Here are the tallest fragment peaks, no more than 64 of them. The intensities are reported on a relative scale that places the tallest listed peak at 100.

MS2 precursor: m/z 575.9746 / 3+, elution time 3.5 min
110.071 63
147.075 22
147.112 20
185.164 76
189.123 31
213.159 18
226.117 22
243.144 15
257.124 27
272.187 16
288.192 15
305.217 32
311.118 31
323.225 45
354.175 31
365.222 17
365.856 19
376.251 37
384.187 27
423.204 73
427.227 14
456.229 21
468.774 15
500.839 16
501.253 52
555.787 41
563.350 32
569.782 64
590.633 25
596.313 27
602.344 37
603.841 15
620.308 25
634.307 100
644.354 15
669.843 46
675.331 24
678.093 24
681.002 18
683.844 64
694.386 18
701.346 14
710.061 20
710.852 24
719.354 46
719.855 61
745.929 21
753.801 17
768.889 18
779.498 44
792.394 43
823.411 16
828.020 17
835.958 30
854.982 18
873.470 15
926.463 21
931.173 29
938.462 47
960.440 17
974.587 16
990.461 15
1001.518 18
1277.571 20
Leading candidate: [TMTpro]-APEPTPQQVAQQQ, 90%
Modified residues: a TMTpro tag on the N-terminus
Chemical formula: C68[13C]7H121N19[15N]2O25
Precursor mass error: +0.1 ppm
Explained intensity: 8%
Protein's organism: Homo sapiens
Marked peaks:
147.075	y1
257.124	y2-H2O
376.251	b1
602.344	b3
701.346	y6
926.463	y8

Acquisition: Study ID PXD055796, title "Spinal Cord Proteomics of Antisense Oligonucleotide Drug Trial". The sample under study is from Homo sapiens. Sample conditions: run type: fraction series; material: spinal cord tissue; extract: high-pH reversed-phase peptide fraction; fraction: 43. The proteins underwent trypsin digestion. Instrument and fragmentation method: Orbitrap Astral, HCD.